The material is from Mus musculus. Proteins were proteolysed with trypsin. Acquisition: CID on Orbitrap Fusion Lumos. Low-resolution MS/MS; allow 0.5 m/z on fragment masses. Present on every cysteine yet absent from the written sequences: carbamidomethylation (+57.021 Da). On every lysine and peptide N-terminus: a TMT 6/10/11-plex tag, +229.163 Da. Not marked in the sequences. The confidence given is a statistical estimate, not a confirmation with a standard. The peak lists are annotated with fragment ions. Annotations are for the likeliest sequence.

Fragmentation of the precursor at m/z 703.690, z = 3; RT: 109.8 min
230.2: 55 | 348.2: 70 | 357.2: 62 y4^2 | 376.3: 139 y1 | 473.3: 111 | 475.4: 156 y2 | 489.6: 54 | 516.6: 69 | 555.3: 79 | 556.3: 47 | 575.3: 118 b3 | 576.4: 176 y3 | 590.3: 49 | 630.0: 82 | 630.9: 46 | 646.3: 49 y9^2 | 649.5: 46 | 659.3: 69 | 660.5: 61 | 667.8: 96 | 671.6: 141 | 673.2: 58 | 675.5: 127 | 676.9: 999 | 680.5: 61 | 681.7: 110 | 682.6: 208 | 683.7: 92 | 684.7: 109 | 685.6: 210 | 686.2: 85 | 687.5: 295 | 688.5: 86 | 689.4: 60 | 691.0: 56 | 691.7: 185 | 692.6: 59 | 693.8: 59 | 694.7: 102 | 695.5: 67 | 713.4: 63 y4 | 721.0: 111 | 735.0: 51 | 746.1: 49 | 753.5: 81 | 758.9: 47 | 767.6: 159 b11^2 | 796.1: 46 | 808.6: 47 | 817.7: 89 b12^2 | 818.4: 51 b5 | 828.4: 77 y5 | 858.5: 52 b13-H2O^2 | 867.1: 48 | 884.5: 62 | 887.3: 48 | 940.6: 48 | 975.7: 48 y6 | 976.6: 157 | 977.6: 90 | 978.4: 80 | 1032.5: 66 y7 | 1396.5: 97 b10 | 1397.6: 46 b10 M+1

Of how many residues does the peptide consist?
Number of residues: 14.

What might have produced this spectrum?
1. MVDENCVGFDHTVK (0.99)

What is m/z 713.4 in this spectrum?
At m/z 713.4 the ion is y4, which denotes the last 4 residues (HTVK), charge 1+.

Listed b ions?
b3, b5, b10, b11 and b12.